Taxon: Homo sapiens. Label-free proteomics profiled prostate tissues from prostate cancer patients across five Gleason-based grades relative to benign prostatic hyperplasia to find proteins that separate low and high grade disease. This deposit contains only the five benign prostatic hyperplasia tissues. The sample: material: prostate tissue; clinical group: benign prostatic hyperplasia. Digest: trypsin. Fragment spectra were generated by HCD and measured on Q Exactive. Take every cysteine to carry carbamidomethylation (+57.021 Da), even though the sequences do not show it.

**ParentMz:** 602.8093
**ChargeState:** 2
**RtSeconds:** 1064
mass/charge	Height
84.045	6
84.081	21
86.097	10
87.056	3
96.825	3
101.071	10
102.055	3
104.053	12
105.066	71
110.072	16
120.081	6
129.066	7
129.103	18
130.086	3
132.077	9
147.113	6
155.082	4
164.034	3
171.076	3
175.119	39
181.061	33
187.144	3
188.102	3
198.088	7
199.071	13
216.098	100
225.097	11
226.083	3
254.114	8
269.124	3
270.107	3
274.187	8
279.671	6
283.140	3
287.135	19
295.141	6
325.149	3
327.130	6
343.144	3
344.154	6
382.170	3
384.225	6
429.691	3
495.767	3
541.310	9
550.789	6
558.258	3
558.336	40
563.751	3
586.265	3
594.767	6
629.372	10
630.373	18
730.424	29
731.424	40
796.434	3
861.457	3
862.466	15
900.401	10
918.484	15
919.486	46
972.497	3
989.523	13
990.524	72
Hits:
1. SQAGMTAPGTKR (firm, 99%)
PTMs: none
Intensity explained: 44%
Species: Homo sapiens
Precursor neutral mass: 1203.604 Da
Marked peaks: imm Q-NH3 = 84.045, imm K-NH3 = 84.081, imm Q = 101.071, imm M = 104.053, y1 = 175.119, a2 = 188.102, b2-H2O = 198.088, b2-NH3 = 199.071, b2 = 216.098, b3-H2O = 269.124, b3-NH3 = 270.107, b3 = 287.135, b4-NH3 = 327.130, b4 = 344.154, PGTK internal = 384.225, y5-NH3 = 541.310, y5 = 558.336, y6 = 629.372, y7 = 730.424, y8 = 861.457, y9 = 918.484, y10-NH3 = 972.497, y10 = 989.523